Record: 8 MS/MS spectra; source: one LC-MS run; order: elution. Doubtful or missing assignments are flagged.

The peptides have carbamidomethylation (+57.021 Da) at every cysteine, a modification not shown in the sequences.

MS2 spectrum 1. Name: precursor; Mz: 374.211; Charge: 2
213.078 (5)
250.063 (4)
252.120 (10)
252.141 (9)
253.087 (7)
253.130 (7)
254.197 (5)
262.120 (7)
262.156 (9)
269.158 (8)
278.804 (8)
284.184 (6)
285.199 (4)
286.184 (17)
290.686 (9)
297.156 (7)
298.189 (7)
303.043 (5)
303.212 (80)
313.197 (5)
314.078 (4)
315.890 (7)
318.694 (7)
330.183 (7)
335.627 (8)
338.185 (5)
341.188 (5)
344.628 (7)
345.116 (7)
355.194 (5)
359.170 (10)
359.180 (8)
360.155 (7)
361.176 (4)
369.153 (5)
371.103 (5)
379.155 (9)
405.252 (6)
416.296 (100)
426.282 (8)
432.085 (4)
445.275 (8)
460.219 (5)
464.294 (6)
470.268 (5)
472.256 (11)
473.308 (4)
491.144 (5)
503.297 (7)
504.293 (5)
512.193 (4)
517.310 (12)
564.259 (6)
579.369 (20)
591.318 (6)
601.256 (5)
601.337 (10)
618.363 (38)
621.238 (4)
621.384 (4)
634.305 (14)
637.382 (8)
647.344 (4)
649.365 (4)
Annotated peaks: -
Putative IDs: unknown

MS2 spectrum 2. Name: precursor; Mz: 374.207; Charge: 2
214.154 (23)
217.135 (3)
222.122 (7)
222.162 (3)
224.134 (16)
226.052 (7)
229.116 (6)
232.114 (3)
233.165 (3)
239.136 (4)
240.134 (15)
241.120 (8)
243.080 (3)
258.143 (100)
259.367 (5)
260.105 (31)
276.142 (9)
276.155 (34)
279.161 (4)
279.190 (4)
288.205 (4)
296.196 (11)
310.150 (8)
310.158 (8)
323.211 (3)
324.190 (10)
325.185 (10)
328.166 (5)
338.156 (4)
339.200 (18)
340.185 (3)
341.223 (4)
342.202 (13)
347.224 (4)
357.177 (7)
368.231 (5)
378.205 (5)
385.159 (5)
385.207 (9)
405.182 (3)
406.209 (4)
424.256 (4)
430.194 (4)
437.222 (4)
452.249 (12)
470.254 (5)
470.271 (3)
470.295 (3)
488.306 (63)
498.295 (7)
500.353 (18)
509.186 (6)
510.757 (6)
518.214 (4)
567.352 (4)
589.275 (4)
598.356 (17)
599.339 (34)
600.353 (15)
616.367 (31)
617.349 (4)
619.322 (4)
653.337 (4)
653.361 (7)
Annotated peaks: -
Putative IDs: unknown

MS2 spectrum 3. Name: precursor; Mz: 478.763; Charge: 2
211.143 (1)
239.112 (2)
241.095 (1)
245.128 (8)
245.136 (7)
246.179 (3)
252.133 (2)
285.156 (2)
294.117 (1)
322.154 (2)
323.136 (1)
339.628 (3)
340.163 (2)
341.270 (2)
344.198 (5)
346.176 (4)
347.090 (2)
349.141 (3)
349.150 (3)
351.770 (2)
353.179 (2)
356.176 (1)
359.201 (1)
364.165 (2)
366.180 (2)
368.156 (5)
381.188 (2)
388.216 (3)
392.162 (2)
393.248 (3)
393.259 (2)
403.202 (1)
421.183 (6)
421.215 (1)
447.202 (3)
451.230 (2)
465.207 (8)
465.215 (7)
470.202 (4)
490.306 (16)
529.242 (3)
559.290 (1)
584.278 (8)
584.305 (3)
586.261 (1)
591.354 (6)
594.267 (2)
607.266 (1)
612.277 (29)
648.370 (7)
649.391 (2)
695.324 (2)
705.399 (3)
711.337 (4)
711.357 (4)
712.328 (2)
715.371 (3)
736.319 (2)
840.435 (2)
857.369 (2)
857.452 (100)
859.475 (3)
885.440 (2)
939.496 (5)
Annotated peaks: -
Putative IDs: unknown

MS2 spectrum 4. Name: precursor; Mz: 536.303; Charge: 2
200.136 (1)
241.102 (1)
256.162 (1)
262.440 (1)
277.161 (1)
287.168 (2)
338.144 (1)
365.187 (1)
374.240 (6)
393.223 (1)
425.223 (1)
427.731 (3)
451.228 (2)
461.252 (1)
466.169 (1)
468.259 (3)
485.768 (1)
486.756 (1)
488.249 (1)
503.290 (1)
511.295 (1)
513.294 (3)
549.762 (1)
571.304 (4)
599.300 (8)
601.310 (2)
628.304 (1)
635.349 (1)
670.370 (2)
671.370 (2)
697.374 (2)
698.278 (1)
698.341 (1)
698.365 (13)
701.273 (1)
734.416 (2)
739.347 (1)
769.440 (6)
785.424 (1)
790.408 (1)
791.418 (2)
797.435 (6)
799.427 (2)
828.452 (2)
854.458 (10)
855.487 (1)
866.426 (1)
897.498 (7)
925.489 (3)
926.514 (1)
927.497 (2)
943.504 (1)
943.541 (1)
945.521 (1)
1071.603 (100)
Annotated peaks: y9 = 943.541, b6 = 670.370, b7 = 769.440, b9 = 897.498, y8-NH3 = 855.487, y9-NH3 = 926.514, precursor = 1071.603
Putative IDs:
#1 QARKEGVAGR | speculative
#2 AQLDNRVGAK | speculative
More than one sequence is compatible with the scan.

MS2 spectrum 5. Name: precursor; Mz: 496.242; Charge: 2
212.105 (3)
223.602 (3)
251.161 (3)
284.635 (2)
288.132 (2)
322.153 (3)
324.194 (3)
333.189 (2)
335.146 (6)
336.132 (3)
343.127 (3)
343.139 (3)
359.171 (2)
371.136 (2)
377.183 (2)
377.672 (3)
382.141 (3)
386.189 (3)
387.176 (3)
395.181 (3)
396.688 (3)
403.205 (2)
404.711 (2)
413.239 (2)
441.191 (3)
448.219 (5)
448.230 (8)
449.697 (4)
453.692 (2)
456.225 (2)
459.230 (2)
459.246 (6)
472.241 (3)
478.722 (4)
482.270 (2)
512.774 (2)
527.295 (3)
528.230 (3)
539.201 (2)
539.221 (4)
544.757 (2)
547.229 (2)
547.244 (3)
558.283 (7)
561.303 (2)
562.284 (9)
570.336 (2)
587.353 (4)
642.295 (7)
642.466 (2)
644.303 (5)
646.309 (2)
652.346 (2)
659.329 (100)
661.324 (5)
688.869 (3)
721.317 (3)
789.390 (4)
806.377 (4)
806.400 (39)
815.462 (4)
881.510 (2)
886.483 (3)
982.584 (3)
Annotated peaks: -
Putative IDs: unassigned

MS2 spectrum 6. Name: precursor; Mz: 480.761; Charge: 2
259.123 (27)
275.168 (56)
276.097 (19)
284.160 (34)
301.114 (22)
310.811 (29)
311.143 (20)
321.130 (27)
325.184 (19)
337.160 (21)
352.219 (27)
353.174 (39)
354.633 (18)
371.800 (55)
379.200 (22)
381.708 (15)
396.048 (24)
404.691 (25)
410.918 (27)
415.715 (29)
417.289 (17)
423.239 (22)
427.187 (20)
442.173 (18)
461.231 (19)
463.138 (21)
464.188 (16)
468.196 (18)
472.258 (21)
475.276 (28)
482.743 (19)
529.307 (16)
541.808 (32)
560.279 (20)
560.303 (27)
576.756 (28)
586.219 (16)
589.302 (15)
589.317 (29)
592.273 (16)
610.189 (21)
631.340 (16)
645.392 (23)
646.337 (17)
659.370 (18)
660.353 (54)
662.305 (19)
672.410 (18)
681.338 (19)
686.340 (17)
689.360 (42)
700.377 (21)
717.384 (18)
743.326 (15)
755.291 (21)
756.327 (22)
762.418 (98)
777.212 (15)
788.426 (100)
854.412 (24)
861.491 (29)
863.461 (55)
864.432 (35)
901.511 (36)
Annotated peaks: -
Putative IDs: no peptide assigned

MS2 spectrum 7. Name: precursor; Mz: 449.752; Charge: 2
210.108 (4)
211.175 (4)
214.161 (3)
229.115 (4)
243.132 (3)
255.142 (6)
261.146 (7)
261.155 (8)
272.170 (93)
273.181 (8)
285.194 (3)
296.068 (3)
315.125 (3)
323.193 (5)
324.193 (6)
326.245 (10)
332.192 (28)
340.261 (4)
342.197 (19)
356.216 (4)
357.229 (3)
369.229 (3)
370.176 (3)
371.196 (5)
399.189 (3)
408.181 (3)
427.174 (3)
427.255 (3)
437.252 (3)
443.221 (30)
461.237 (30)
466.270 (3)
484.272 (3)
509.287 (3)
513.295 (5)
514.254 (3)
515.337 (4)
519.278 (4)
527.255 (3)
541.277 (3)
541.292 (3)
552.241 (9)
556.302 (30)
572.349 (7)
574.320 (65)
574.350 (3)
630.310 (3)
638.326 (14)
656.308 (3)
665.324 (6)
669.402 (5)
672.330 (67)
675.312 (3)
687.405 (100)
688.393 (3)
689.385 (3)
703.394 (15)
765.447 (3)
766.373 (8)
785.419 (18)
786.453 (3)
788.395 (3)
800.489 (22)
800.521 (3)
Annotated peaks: y2 = 272.170, y6 = 672.330, y7 = 785.419, b3 = 342.197, y2-NH3 = 255.142, y3-NH3 = 370.176, b3-H2O = 324.193
Putative IDs:
#1 LLDLGDPR | tentative
Likely co-fragmented peptide: VLLLEAGGK (2+, m/z 450.28): y3 = 261.155, b3 = 326.245, y4 = 332.192, y5 = 461.237, y6 = 574.320, y7 = 687.405, y8 = 800.489

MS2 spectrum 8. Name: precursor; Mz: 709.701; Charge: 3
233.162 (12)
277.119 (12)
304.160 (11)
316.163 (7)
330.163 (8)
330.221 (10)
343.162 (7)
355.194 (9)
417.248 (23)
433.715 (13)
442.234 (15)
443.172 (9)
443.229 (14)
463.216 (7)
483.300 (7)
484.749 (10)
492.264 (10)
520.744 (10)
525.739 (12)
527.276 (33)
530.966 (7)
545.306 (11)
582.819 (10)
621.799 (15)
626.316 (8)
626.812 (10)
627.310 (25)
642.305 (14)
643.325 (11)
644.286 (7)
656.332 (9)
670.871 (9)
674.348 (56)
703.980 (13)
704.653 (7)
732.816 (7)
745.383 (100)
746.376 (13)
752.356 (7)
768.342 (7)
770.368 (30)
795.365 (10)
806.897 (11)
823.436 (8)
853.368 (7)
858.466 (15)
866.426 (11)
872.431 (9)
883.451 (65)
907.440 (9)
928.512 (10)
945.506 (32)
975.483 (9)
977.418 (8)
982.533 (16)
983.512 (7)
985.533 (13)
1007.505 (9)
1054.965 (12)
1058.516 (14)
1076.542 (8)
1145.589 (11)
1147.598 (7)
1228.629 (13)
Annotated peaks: -
Putative IDs: no reliable match
Some peaks fit a peptide that may have been co-isolated: KPETDAQLVAESIAQQLER (3+, m/z 709.37): y2 = 304.160, y3 = 417.248, y4 = 545.306, b6 = 642.305, b7 = 770.368, b8 = 883.451

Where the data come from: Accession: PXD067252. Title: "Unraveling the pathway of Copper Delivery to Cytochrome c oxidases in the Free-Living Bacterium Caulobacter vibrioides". Origin (species): Caulobacter vibrioides NA1000. The sample: strain: NA1000; material: whole cells. Peptides were generated by digestion with trypsin. Spectrometer: timsTOF Pro.